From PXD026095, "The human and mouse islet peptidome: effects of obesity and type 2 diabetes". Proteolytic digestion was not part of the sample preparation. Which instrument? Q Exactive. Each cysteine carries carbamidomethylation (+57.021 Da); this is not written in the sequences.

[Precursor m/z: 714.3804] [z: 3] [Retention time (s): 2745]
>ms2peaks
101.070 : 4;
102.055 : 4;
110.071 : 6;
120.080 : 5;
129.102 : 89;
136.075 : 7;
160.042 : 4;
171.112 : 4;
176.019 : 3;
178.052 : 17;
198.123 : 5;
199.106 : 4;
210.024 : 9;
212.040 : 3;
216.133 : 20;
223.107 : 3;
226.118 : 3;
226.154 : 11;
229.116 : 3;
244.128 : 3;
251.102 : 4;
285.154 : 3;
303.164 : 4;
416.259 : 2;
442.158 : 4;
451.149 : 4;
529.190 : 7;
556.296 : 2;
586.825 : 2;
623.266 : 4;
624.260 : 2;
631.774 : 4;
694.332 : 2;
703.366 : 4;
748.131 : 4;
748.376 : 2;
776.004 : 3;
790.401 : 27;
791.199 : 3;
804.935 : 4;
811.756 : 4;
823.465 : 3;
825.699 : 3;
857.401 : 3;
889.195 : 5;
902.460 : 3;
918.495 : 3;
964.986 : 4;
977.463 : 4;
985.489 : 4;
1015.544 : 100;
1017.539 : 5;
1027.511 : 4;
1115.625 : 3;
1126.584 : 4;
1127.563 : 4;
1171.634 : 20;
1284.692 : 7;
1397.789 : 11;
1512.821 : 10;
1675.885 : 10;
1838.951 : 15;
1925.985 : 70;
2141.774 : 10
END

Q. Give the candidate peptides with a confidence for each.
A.
1) SKSYYDILGVPKSASERQI (0.99)

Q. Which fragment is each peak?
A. y3 416.259 | y6 703.366 | y7 790.401 | y8 918.495 | y9 1015.544 | y11 1171.634 | y13 1397.789 | y14 1512.821 | y15 1675.885 | y16 1838.951 | y17 1925.985 | b2 216.133 | b3 303.164 | b7 857.401 | b9 1027.511 | b2-H2O 198.123 | b2-NH3 199.106 | b3-H2O 285.154 | int. LG 171.112 | int. SY-CO 223.107 | int. PK 226.154 | int. DI 229.116 | int. SY 251.102 | int. YYD 442.158 | int. SYYD 529.190 | Q immonium 101.070 | E immonium 102.055 | Y immonium 136.075

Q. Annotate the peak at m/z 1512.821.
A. The peak at m/z 1512.821 comes from y14, that is, the last 14 residues (DILGVPKSASERQI), charge 1+.

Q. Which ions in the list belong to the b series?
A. b2, b3, b7 and b9.

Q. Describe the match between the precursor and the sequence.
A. Expected m/z 714.3794; deviation +1.4 ppm.